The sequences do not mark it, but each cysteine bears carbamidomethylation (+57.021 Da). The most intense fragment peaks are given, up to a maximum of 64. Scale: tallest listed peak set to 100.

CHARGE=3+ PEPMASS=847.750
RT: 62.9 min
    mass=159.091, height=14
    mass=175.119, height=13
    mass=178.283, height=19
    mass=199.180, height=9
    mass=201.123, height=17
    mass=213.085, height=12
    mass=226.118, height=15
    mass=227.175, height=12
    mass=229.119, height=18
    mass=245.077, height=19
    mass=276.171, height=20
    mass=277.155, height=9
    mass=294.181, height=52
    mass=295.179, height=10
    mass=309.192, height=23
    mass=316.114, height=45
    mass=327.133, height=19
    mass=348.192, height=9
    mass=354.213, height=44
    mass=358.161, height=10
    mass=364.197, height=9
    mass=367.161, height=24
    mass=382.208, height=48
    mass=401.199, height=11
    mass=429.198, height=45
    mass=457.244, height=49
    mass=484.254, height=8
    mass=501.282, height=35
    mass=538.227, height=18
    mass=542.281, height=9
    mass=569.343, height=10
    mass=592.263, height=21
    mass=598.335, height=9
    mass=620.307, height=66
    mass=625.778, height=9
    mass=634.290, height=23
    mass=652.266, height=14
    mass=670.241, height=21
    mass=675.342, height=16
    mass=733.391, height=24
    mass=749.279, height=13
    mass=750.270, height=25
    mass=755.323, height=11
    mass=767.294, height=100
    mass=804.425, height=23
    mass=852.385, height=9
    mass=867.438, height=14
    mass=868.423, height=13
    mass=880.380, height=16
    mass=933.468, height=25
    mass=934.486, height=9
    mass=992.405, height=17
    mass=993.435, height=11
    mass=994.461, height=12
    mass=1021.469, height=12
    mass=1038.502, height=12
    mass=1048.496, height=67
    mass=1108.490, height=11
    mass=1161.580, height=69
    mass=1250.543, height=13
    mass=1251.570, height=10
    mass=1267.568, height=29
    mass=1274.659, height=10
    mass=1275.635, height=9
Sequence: FKGPAPPGDGNNDIIDEAIYYFK (prob. 0.99)
Chemical formula: C118H169N27O36; Bond coverage: 15 of 22; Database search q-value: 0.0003; Neutral mass: 2540.228 Da; Order not shown by the fragments: F1-K2, G3-A5, G8-D9, G10-N11, N12-D13, F22-K23
Identified fragments: int II-CO (199.180) | int DI-CO (201.123) | int GPA (226.118) | int II (227.175) | int DI (229.119) | int DE (245.077) | b2 (276.171) | y2-NH3 (277.155) | y2 (294.181) | int DEA (316.114) | int YY (327.133) | b7(2+) (348.192) | int KGPA (354.213) | int IDE (358.161) | int PPGD (367.161) | int IDEA (429.198) | y3 (457.244) | b5-NH3 (484.254) | b5 (501.282) | int PPGDGN (538.227) | b6 (598.335) | y4 (620.307) | b13-NH3(2+) (625.778) | b13(2+) (634.290) | y5 (733.391) | y6 (804.425) | b9 (867.438) | y7 (933.468) | b11-NH3 (1021.469) | b11 (1038.502) | y8 (1048.496) | y9 (1161.580) | b13-NH3 (1250.543) | b13 (1267.568) | y10 (1274.659)

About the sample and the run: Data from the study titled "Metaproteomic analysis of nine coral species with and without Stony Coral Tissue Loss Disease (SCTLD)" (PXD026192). Coral skeleton with tissue was lysed in 5% SDS by brushing and tip sonication, then reduced (DTT), alkylated (CAA) and trypsin-digested on micro S-traps; label-free bottom-up LC-MS/MS on an Orbitrap Fusion Lumos. Conditions of this sample: organism: Dichocoenia stokesii; material: coral nubbin (tissue with skeleton). Digestion: trypsin. The instrument was Orbitrap Fusion Lumos.